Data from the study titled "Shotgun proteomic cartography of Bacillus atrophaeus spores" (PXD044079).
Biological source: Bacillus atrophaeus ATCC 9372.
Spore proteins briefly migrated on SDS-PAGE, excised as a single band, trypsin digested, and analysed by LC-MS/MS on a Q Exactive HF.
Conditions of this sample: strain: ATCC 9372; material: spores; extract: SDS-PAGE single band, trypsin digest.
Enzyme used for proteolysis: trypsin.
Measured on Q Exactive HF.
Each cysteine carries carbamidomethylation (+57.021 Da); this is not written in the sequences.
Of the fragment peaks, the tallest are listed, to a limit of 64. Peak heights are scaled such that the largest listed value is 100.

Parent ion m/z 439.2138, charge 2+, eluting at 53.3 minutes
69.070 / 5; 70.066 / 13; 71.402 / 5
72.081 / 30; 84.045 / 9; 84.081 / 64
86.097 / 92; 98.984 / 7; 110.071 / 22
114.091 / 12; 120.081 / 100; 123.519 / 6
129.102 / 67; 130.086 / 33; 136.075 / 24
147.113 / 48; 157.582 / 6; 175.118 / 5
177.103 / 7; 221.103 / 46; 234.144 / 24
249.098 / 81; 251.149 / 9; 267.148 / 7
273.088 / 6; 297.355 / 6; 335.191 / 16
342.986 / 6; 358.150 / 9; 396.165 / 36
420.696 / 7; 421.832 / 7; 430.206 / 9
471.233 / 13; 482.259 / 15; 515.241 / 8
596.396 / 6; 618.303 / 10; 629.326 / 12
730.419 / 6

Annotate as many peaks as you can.
147.113 y1, 234.144 y2, 335.191 y3, 482.259 y4, 629.326 y5, 249.098 b2, 396.165 b3, 129.102 y1-H2O, 130.086 y1-NH3, 84.045 a1, 221.103 a2, 430.206 precursor-H2O²⁺, 84.081 Imm-K-NH3, 110.071 Imm-H, 120.081 Imm-F

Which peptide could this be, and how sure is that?
[Gln->pyro-Glu]-QHFFTSK
Est. probability: 0.99

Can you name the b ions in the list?
b2 and b3.

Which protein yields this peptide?
Oligopeptide ABC transporter ATP-binding protein (BATR1942_03370, A0ABN3Z9S8), residues 13 to 19.